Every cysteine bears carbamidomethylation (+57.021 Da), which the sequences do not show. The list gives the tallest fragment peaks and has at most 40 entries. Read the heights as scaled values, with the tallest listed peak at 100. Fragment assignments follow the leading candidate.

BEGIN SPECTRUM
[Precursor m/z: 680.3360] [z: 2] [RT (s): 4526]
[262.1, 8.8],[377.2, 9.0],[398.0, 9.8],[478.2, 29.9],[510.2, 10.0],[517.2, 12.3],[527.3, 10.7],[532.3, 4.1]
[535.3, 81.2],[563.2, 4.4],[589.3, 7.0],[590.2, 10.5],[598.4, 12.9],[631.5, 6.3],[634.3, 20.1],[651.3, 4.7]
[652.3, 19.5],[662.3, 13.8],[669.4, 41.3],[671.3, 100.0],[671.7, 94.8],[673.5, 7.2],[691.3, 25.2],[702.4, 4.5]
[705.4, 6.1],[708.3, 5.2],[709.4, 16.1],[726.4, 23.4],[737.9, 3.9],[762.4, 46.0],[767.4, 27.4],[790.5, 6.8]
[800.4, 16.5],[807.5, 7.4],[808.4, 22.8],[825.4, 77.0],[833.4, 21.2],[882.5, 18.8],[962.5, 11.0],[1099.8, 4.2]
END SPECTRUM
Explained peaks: 262.1 -> y_2 +SR; 377.2 -> y_3 +D; 478.2 -> y_4 +T; 535.3 -> y_5 +G; 634.3 -> y_6 +V; 691.3 -> y_7 +G; 762.4 -> y_8 +A; 833.4 -> y_9 +A; 962.5 -> y_10 +E; 527.3 -> b_5; 598.4 -> b_6 +A; 669.4 -> b_7 +A; 726.4 -> b_8 +G; 825.4 -> b_9 +V; 882.5 -> b_10 +G; 517.2 -> y_5-H2O; 510.2 -> b_5-NH3; 651.3 -> b_7-H2O; 652.3 -> b_7-NH3; 708.3 -> b_8-H2O; 709.4 -> b_8-NH3; 807.5 -> b_9-H2O; 808.4 -> b_9-NH3; 671.3 -> parent-H2O++
Candidate sequences:
  GLNLEAAGVGTDSR [99%]
Modifications: none; Formula: C55H94N18O22; Monoisotopic mass: 1358.6790 Da; Precursor error: -15.8 ppm; Intensity explained: 74%; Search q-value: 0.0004; Protein match: Dihydrolipoyl dehydrogenase (dsmv_0071, S7U1U7); Location: 281-294; Organism: Desulfococcus multivorans; Order not fixed by the main ion series: G1-L4, S13-R14

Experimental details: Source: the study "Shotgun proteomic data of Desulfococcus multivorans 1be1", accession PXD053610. Source organism: Desulfococcus multivorans DSM 2059. The sample: strain: 1be1 (DSM 2059); material: cells; extract: whole-cell lysate, tryptic digest (soluble proteins, shotgun). The peptides result from digestion with trypsin. Analysis was carried out on Bruker Daltonics amaZon series. Low-resolution MS/MS; allow 0.5 m/z on fragment masses.